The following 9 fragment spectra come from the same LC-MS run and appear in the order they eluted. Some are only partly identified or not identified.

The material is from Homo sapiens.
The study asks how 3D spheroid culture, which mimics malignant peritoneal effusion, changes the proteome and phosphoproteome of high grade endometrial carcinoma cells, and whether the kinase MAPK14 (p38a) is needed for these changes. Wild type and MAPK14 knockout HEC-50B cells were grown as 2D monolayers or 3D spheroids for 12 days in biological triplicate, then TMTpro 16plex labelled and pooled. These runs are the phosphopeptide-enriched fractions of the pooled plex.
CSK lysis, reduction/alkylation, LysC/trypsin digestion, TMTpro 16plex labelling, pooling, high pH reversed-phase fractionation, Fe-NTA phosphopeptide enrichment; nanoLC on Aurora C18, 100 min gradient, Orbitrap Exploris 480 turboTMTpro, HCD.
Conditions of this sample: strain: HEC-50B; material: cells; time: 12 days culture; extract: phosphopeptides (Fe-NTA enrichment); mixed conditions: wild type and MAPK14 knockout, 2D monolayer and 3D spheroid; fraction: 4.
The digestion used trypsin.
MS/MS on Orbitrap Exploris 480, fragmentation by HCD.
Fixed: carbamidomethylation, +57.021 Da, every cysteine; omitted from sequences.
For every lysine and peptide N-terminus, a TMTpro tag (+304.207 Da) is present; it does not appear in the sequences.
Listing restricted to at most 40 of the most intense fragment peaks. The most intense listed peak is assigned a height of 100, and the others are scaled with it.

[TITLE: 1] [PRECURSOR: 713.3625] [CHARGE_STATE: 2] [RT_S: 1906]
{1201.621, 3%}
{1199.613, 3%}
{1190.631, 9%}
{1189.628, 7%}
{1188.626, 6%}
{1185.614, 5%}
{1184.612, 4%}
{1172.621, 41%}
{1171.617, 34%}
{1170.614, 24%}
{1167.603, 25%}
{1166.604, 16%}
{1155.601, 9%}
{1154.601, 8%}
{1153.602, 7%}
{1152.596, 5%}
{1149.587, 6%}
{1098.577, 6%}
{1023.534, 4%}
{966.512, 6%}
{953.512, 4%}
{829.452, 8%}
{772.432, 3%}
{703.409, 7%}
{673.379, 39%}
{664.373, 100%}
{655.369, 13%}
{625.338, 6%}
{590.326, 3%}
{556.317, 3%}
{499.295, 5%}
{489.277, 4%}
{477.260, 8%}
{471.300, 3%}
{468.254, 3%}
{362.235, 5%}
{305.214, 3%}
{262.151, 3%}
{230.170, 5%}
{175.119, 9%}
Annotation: {"p-H3PO4++": 664.373, "y(1)": 175.119, "y(8)-H3PO4": 829.452, "b(7)-H3PO4++": 477.260, "y(6)": 703.409, "y(9)-H3PO4": 966.512, "b(4)-H3PO4": 625.338, "b(1)": 362.235, "b(2)": 499.295, "y(4)": 489.277, "b(7)-H3PO4": 953.512, "y(5)": 590.326, "y(2)": 262.151, "a(2)": 471.300, "b(3)": 556.317, "whole tag": 305.214, "y(7)-H3PO4": 772.432}
Sequence: GHGS[Phospho]LTNISR - very high
Monoisotopic mass: 1424.7098 Da | Mass error: +0.5 ppm | Intensity explained: 39% | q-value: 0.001 | Protein: SLIT-ROBO Rho GTPase-activating protein 1 (SRGAP1, Q7Z6B7) | Protein's organism: Homo sapiens | Termini: one end was not made by the enzyme | Residues the ladder does not order: N7-I8

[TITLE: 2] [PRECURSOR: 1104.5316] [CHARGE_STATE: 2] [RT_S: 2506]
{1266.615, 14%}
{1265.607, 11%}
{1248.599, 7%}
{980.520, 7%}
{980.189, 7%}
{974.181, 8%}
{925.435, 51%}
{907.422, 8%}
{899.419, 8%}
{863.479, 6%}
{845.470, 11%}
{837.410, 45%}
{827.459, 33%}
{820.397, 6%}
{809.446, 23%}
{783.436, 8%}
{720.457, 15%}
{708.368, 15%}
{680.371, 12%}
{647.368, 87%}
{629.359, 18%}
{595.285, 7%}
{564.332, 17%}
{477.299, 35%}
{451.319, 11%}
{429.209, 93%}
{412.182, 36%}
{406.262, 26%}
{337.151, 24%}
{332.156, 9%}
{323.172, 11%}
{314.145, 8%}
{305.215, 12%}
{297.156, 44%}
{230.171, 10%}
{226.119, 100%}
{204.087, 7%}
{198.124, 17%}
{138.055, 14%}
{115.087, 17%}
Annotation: {"internal PQ": 226.119, "y(4)": 429.209, "b(4)-H2O": 647.368, "y(10)-H3PO4": 925.435, "internal PQA": 297.156, "y(4)-NH3": 412.182, "b(2)": 477.299, "b(1)": 406.262, "b(3)": 564.332, "internal PQ-CO": 198.124, "whole tag": 305.215, "internal PPQ": 323.172, "b(6)-H2O": 845.470, "y(3)": 332.156, "y(3)-H2O": 314.145, "b(6)": 863.479}
Sequence: TASTPTPPQT[Phospho]GGGLEPQAN - very low / TASTPT[Phospho]PPQTGGGLEPQAN - very low / TAST[Phospho]PTPPQTGGGLEPQAN - very low
Protein: Eukaryotic translation initiation factor 4 gamma 1 (EIF4G1, Q04637) | Protein's organism: Homo sapiens

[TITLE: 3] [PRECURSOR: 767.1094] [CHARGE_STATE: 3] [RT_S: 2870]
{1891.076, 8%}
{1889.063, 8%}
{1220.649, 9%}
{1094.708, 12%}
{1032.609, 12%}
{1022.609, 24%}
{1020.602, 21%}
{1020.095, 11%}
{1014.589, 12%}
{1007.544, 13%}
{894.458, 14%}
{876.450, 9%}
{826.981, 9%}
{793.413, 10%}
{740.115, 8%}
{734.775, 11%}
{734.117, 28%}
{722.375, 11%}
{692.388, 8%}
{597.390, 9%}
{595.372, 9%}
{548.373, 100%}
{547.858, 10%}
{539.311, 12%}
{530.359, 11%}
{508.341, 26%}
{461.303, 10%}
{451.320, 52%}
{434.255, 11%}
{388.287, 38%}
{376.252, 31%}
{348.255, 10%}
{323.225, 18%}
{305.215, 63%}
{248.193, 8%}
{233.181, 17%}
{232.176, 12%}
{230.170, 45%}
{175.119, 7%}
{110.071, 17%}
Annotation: {"y(2)": 548.373, "whole tag": 305.215, "y(1)": 451.320, "b(1)": 376.252, "p-H3PO4+++": 734.117, "b(7)-H3PO4": 894.458, "b(8)-H3PO4": 1007.544, "b(2)": 539.311, "y(4)": 1094.708, "y(2)-H2O": 530.359, "b(5)-H3PO4": 722.375, "b(6)-H3PO4": 793.413, "y(4)++": 547.858, "a(1)": 348.255, "b(11)-H3PO4++": 826.981, "b(10)-H3PO4": 1220.649, "y(5)++": 597.390}
Sequence: AYGGS[Phospho]ATIVNKPK at M+1 - moderate / AYGGSAT[Phospho]IVNKPK at M+1 - very low
Protein: Transmembrane and coiled-coil domain protein 3 (TMCC3, Q9ULS5) | Protein's organism: Homo sapiens

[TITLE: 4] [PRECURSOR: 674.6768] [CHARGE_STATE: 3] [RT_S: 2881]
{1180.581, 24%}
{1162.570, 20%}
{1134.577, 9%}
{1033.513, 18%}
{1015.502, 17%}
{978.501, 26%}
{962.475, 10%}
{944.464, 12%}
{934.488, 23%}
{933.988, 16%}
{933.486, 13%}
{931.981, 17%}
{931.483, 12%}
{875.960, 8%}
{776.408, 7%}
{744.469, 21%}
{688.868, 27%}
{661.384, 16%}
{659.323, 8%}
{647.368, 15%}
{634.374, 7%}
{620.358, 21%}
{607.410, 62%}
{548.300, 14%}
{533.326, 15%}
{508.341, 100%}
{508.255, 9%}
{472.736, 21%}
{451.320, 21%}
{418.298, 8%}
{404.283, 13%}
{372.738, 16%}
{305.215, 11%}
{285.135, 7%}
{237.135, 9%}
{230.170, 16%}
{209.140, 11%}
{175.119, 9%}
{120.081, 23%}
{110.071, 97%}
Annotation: {"y(2)": 508.341, "H immonium": 110.071, "y(3)": 607.410, "b(9)-H3PO4": 1180.581, "F immonium": 120.081, "b(3)": 620.358, "y(1)": 451.320, "y(4)": 744.469, "b(8)-H3PO4": 1033.513, "y(4)++": 372.738, "b(2)": 533.326, "b(1)": 404.283, "internal HV-CO": 209.140, "whole tag": 305.215, "b(7)-H3PO4": 962.475, "internal HV": 237.135, "b(10)-H3PO4++": 659.323, "b(5)-H3PO4": 776.408, "internal FH": 285.135}
Sequence: VESSS[Phospho]GEAFHVGK - low / VESS[Phospho]SGEAFHVGK - low
Protein: Alpha-2-HS-glycoprotein (AHSG, P12763) | Protein's organism: Bos taurus

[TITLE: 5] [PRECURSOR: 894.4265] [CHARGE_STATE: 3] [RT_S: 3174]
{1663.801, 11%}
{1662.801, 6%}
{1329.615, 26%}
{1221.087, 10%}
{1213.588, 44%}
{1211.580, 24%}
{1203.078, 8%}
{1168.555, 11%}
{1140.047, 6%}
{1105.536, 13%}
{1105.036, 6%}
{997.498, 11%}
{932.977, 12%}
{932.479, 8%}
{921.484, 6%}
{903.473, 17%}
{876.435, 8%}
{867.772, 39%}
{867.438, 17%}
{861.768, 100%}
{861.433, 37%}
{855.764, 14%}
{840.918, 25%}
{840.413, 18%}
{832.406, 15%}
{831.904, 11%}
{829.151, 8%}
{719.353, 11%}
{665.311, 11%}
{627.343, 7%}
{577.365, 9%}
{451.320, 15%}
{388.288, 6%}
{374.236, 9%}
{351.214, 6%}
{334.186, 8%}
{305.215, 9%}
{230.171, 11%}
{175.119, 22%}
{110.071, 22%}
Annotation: {"p-H3PO4+++ M+1": 861.768, "p-H3PO4+++": 861.433, "y(11)": 1329.615, "y(14)++ M+1": 840.918, "H immonium": 110.071, "y(1)": 175.119, "y(14)++": 840.413, "b(6)-H3PO4": 903.473, "y(14)-NH3++ M+1": 832.406, "y(19)++ M+1": 1105.536, "y(16)++ M+1": 932.977, "y(11)++": 665.311, "b(4)-H3PO4": 719.353, "y(14)-NH3 M+1": 1663.801, "y(14)-NH3++": 831.904, "whole tag": 305.215, "y(16)++": 932.479, "b(9)-H3PO4++": 627.343, "internal PPR": 351.214, "y(19)++": 1105.036, "y(14)-NH3": 1662.801}
Sequence: S[Phospho]SEELAPPRPPGPCSFQHFR at M+1 - high
Monoisotopic mass: 2679.2590 Da | Intensity explained: 60% | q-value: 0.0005 | Protein: SH2B adapter protein 3 (SH2B3, Q9UQQ2) | Protein's organism: Homo sapiens | Residues the ladder does not order: S2-E4, L5-A6, P7-R9, P10-F19

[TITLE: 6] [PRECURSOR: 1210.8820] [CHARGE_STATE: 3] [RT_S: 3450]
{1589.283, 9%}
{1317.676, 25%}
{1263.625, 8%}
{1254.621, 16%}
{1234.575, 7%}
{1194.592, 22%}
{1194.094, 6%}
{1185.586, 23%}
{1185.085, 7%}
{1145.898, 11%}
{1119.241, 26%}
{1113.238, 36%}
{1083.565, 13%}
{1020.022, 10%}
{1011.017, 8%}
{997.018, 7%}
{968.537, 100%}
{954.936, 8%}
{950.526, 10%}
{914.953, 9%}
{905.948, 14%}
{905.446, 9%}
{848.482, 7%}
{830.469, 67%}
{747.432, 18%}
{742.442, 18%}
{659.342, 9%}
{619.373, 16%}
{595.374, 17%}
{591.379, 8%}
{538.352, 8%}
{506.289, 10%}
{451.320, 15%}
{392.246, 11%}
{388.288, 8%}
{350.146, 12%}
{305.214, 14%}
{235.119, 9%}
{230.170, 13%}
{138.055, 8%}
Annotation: {"y(6)": 968.537, "b(6)-H3PO4": 830.469, "y(9)": 1317.676, "y(4)": 742.442, "b(5)": 747.432, "y(3)": 595.374, "b(4)": 619.373, "y(1)": 451.320, "whole tag": 305.214, "y(7)": 1083.565, "internal PHD": 350.146, "b(1)": 392.246, "b(3)": 506.289, "y(6)-H2O": 950.526, "internal PH": 235.119, "y(9)++": 659.342, "y(2)": 538.352, "a(4)": 591.379}
Sequence: SGGLQT[Phospho]PECLS[Phospho]REGS[Phospho]PIPHDPEFGSK - low

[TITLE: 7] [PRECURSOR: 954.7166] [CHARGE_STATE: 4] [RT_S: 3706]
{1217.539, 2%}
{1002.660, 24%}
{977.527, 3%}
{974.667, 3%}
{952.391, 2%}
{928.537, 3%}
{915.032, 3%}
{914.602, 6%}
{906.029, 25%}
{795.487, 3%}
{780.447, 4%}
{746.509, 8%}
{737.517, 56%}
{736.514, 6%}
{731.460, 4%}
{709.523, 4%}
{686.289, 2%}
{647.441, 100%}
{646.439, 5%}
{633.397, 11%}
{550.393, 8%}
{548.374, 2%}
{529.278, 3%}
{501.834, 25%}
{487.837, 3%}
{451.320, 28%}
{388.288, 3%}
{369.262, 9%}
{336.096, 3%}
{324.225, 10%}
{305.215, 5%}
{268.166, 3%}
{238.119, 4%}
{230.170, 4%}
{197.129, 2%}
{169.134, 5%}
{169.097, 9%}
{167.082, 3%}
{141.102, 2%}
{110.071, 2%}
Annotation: {"y(3)": 647.441, "b(1)": 737.517, "y(1)": 451.320, "b(4)++": 501.834, "b(4)": 1002.660, "b(7)-H3PO4++": 633.397, "y(3)++": 324.225, "b(1)++": 369.262, "internal PA": 169.097, "y(4)": 746.509, "y(2)": 550.393, "y(6)": 914.602, "whole tag": 305.215, "internal PV-CO": 169.134, "b(9)-H3PO4++": 731.460, "a(1)": 709.523, "b(9)++": 780.447, "a(4)": 974.667, "internal PAV": 268.166, "internal S[Phospho]PA": 336.096, "b(10)-H3PO4++": 795.487, "internal PV": 197.129, "internal PPS[Phospho]PVQ": 686.289, "internal PA-CO": 141.102}
Sequence: KPPAPPS[Phospho]PVQSQS[Phospho]PS[Phospho]TNWS[Phospho]PAVPVK - very low / KPPAPPS[Phospho]PVQS[Phospho]QS[Phospho]PSTNWS[Phospho]PAVPVK - very low / KPPAPPS[Phospho]PVQSQS[Phospho]PST[Phospho]NWS[Phospho]PAVPVK - very low / KPPAPPS[Phospho]PVQS[Phospho]QSPS[Phospho]TNWS[Phospho]PAVPVK - very low

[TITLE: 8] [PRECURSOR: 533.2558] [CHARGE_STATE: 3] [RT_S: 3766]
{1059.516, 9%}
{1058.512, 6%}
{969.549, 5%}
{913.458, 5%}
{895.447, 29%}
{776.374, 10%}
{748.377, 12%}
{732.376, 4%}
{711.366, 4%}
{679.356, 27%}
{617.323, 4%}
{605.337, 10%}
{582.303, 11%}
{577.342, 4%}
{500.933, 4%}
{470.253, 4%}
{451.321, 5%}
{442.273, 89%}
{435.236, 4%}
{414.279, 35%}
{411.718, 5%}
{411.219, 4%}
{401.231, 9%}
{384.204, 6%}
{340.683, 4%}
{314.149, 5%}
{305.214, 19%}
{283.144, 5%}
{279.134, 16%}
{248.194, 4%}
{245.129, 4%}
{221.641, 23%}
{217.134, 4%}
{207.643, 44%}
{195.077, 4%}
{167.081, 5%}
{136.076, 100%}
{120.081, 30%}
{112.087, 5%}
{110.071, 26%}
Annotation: {"Y immonium": 136.076, "b(1)": 442.273, "a(1)": 414.279, "F immonium": 120.081, "y(7)-H3PO4": 895.447, "y(5)": 679.356, "H immonium": 110.071, "b(1)++": 221.641, "whole tag": 305.214, "y(2)": 279.134, "y(6)-H3PO4": 748.377, "y(4)": 582.303, "b(2)": 605.337, "internal PFR": 401.231, "y(8)-H3PO4": 1058.512, "R-NH3 immonium": 112.087, "y(4)-NH3++": 283.144, "a(2)": 577.342, "internal PF-CO": 217.134, "b(4)-H3PO4++": 411.219, "internal PF": 245.129, "y(3)": 435.236}
Sequence: HYFS[Phospho]PFRPY - very high
Monoisotopic mass: 1596.7451 Da | Mass error: +0.3 ppm | Intensity explained: 78% | Protein: Serine/arginine-rich splicing factor 9 (SRSF9, Q13242) | Protein's organism: Homo sapiens | Termini: one end was not made by the enzyme | Residues the ladder does not order: F3-S4, P8-Y9

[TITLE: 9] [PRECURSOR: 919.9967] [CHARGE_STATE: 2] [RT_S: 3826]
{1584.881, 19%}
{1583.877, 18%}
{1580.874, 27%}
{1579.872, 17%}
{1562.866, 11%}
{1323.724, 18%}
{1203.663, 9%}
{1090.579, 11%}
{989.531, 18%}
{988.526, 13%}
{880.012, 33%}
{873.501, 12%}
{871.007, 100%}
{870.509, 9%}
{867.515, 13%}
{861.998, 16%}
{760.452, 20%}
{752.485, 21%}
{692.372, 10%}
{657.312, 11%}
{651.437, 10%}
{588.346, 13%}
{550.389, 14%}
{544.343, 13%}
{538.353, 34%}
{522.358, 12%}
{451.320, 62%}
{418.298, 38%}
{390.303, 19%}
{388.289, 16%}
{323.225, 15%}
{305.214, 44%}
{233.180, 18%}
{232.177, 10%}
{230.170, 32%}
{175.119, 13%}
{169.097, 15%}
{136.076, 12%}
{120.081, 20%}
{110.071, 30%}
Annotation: {"p-H3PO4++ M+1": 871.007, "y(1)": 451.320, "whole tag": 305.214, "b(1)": 418.298, "y(2)": 538.353, "y(4)": 752.485, "a(1)": 390.303, "b(7)-H3PO4 M+1": 989.531, "b(7)-H3PO4": 988.526, "y(5)": 867.515, "b(3)-H3PO4": 544.343, "b(6)-H3PO4": 873.501, "y(3)": 651.437, "p-H3PO4++": 870.509}
Sequence: IGS[Phospho]TIDDTISK at M+1 - high
Monoisotopic mass: 1836.9731 Da | Intensity explained: 48% | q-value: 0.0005 | Protein: Clathrin interactor 1 (CLINT1, Q14677) | Protein's organism: Homo sapiens | Residues the ladder does not order: G2-D6